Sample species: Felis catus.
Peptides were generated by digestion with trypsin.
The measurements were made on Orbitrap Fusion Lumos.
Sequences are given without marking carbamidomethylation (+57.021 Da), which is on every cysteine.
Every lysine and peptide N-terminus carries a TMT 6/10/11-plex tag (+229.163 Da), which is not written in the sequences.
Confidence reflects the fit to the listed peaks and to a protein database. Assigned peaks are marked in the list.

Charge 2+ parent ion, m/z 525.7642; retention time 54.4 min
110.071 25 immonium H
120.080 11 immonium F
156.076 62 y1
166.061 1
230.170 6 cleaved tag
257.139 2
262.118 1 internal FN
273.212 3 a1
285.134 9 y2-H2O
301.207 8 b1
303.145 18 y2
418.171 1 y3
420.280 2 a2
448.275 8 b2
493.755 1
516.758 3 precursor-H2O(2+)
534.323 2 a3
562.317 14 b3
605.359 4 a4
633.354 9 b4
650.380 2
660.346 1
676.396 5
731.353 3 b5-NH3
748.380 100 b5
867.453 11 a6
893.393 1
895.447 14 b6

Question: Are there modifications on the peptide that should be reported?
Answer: No, none to report.

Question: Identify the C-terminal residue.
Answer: The residue is histidine (H).

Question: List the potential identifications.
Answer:
1. AFNADFH - confident